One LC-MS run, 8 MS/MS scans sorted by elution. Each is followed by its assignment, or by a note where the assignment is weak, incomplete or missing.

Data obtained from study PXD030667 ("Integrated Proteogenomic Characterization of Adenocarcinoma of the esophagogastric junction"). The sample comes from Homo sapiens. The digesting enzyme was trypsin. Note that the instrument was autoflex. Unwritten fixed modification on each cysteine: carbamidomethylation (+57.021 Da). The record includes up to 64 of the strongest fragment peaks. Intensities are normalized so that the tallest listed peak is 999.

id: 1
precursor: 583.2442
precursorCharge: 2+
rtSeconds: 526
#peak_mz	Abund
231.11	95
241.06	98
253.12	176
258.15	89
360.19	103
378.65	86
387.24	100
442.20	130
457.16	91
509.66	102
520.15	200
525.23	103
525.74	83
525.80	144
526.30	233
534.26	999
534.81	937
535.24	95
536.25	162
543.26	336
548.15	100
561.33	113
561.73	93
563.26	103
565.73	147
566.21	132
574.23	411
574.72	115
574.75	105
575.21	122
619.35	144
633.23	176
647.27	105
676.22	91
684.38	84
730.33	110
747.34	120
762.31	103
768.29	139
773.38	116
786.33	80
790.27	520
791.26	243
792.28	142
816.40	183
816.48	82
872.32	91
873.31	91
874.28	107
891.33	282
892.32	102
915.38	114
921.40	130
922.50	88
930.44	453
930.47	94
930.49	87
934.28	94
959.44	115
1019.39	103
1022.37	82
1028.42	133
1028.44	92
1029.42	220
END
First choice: HNS(+79.97)ELETQK
Certainty: 98%
Alternatives: n/a
Assignments:
ion	m/z
y2-NH3+	258.15
b4+	548.15
b5-H3PO4+	563.26
b7+	891.33
b8+	1019.39
y8+	1028.44

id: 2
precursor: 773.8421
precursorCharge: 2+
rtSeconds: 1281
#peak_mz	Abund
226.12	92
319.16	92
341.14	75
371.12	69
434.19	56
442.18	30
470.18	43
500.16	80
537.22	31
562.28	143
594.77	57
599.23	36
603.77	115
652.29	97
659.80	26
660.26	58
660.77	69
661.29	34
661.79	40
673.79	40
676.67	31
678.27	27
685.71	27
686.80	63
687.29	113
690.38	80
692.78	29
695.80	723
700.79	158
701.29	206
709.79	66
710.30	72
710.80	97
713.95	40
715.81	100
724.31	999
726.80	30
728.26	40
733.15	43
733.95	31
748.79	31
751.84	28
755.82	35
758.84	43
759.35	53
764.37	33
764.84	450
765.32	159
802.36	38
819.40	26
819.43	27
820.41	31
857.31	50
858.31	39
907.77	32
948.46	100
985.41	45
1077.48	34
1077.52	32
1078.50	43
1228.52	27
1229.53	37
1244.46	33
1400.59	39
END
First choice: QPDEEPMDMVVEK
Certainty: 90%
Alternatives: n/a
Assignments:
ion	m/z
b2+	226.12
b3+	341.14
b4+	470.18
y10-H2O++	594.77
b5+	599.23
y10++	603.77
y11-H2O++	652.29
y11++	661.29
y11++ 13C	661.79
b6-H2O+	678.27
y12-H2O++	700.79
y12-NH3++	701.29
precursor-H2O++	764.84
precursor-NH3++	765.32
y8+	948.46
y9+	1077.48
b12+	1400.59

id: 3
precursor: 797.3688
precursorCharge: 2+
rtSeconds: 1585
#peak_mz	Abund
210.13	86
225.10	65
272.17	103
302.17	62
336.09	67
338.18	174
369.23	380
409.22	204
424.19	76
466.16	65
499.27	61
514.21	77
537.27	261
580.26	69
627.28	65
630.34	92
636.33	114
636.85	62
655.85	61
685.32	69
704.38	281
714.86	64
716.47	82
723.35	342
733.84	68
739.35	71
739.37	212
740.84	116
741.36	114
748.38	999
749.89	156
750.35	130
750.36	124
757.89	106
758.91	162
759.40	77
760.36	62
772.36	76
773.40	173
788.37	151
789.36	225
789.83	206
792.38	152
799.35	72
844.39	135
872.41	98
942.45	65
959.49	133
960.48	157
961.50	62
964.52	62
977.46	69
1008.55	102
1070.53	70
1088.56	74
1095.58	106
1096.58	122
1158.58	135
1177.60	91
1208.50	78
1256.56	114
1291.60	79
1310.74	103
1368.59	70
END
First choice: SHIAQWS(+79.97)PHTPPR
Certainty: 99%
Alternatives: n/a
Assignments:
ion	m/z
b2+	225.10
y2+	272.17
b3+	338.18
y3+	369.23
b4+	409.22
b5+	537.27
y11-H3PO4++	636.33
y11++	685.32
y6+	704.38
b6+	723.35
precursor-H3PO4++	748.38
y7-H3PO4+	773.40
precursor-H2O++	788.37
b7-H3PO4+	792.38
y8-H3PO4+	959.49
y10-H3PO4+	1158.58
b10-NH3+	1208.50
y10+	1256.56

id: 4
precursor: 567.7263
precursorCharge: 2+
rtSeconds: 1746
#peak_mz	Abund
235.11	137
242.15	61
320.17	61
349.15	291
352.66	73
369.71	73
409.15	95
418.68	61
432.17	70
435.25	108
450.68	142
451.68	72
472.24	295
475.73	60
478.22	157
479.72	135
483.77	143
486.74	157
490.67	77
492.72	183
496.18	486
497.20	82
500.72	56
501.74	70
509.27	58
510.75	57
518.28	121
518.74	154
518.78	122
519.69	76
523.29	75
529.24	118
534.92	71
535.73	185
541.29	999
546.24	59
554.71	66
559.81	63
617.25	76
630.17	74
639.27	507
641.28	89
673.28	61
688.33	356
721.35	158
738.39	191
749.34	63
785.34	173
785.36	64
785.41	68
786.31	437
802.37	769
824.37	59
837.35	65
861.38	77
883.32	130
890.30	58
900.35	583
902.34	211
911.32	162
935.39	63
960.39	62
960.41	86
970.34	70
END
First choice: SFNM(+15.99)PS(+79.97)LDK
Certainty: 90%
Alternatives: n/a
Assignments:
ion	m/z
b2+	235.11
b3+	349.15
FNM(+15.99) internal	409.15
y7-CH4SO++	418.68
y7++	450.68
b4+	496.18
precursor-H3PO4++	518.74
b5-CH4SO+	529.24
precursor-CH4SO++	535.73
y5-H3PO4+	541.29
y5+	639.27
y6-H3PO4+	688.33
y6+	786.31
y7-H3PO4+	802.37
y7-NH3+	883.32
y7+	900.35
b8-H2O+	970.34

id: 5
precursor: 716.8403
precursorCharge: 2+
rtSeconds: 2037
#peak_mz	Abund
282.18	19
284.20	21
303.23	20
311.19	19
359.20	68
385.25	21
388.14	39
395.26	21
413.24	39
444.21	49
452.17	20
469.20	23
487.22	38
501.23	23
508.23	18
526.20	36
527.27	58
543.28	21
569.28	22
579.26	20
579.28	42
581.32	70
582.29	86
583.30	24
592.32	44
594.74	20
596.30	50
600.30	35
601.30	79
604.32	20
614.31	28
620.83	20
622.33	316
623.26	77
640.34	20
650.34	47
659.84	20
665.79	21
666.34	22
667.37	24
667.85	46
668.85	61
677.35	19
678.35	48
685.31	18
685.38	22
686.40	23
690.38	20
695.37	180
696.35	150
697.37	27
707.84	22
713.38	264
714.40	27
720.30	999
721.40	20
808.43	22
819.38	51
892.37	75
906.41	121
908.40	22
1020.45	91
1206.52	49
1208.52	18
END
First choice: LLGENSVPPS(+79.97)PSR
Certainty: 98%
Alternatives: n/a
Assignments:
ion	m/z
y3+	359.20
a4+	385.25
GENS internal	388.14
b4+	413.24
y4+	526.20
b6-H2O+	596.30
b6+	614.31
y6-H3PO4+	622.33
y5+	623.26
precursor-H3PO4++	667.85
b7-H2O+	695.37
b7-NH3+	696.35
precursor-H2O++	707.84
b7+	713.38
y6+	720.30
y7-H3PO4+	721.40
y8-H3PO4+	808.43
y7+	819.38
y8+	906.41
y9+	1020.45
y11+	1206.52

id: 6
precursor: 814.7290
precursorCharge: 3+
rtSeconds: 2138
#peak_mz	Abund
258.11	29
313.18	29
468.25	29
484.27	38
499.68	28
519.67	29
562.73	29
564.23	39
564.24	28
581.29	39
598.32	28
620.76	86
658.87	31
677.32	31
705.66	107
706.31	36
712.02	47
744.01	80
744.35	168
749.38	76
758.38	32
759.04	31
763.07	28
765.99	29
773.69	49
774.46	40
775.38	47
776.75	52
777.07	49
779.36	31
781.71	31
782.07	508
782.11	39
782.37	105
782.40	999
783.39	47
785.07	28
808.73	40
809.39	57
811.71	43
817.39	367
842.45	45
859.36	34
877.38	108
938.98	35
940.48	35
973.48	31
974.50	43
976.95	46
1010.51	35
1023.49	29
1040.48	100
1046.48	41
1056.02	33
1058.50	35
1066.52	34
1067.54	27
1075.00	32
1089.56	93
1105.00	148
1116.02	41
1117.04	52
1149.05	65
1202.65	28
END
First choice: VLDAS(+79.97)GHHETLIGEEQRPVFK
Certainty: 85%
Alternatives: n/a
Assignments:
ion	m/z
b5-H3PO4+	468.25
b10++	564.23
b11++	620.76
b12++	677.32
y18+++	705.66
y19+++	744.01
y19+++ 13C	744.35
y6+	774.46
precursor-H3PO4+++	782.07
precursor-H3PO4+++ 13C	782.40
precursor-H2O+++	808.73
y16++	938.98
y17-H3PO4++	973.48
b17++	976.95
y19-H3PO4++	1066.52
b19++	1075.00
y9+	1089.56
y10+	1202.65

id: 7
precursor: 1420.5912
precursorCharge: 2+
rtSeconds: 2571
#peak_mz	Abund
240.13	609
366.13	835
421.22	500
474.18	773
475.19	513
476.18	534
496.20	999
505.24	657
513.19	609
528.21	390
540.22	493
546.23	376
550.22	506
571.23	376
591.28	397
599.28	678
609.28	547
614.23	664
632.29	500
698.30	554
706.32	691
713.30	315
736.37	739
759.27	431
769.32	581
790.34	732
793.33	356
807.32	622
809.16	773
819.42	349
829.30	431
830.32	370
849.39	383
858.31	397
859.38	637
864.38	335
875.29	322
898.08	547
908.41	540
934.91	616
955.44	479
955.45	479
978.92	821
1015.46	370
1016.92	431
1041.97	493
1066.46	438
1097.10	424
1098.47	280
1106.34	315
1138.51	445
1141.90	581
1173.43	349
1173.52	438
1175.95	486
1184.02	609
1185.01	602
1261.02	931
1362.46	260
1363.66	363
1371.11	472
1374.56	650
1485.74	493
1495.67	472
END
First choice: NEETPAAPTPAGATGGSSAWLDSS(+79.97)SENR
Certainty: 30%
Alternatives: NEETPAAPTPAGATGGSSAWLDSSS(+79.97)ENR (prob. 15%); NEETPAAPTPAGATGGSSAWLDS(+79.97)SSENR (prob. 15%)
The peaks do not settle the modification site.
Assignments, assuming the first:
ion	m/z
b4+	474.18
y4+	505.24
b5+	571.23
b7+	713.30
y6+	759.27
b8-NH3+	793.33
y21-H3PO4++	1015.46
y24++	1184.02

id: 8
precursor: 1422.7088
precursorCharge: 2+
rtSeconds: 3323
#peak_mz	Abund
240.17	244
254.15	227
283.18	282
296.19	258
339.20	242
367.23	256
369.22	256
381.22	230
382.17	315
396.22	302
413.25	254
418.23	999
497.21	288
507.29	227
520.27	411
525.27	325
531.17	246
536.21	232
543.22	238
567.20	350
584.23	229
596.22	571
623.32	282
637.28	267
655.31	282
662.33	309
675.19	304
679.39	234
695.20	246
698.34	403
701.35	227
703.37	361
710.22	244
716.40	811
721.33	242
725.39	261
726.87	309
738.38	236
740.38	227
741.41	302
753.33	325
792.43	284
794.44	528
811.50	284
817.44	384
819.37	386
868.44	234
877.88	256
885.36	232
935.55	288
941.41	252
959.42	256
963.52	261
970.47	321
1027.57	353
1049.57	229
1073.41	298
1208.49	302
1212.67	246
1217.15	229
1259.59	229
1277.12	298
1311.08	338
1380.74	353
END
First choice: ASVGPLQSGASPTPSISASASTLQLS(+79.97)PPR
Certainty: 60%
Alternatives: n/a
Assignments:
ion	m/z
y3+	369.22
b6-H2O+	507.29
y4+	536.21
y6-H3PO4+	679.39
b8+	740.38
b10+	868.44